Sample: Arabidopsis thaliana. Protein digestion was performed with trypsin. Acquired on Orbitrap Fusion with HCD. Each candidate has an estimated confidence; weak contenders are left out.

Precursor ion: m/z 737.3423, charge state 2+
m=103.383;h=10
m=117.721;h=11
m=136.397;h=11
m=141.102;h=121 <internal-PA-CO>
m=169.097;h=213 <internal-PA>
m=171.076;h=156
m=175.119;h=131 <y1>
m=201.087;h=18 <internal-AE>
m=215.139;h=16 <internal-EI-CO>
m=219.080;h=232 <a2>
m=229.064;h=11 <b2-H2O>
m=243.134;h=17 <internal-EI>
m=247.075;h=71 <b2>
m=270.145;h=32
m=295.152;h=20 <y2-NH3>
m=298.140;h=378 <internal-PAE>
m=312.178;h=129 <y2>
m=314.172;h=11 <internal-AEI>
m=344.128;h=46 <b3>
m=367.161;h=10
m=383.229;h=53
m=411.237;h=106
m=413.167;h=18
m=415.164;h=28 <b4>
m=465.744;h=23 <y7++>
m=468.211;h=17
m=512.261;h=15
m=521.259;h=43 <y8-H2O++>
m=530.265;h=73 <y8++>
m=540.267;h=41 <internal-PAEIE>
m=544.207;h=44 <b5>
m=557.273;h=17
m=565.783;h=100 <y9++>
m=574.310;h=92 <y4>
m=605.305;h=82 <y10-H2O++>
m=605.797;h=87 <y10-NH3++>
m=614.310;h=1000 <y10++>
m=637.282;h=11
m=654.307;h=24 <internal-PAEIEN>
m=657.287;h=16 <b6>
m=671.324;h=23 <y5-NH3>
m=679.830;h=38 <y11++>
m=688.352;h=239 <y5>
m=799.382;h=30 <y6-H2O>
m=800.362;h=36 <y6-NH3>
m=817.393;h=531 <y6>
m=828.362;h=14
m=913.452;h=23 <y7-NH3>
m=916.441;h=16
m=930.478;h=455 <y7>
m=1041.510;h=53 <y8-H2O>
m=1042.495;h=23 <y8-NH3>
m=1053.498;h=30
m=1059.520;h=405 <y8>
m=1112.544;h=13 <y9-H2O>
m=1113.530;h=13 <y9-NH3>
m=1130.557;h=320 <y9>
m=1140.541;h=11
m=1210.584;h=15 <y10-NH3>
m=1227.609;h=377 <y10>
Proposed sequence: DMPAEIENYVHR
Estimated confidence: secure
Modified residues: none; Monoisotopic mass: 1472.6718 Da; Mass error: -1.2 ppm; Share of listed intensity explained: 91%; Peptide ends: one end was not made by the enzyme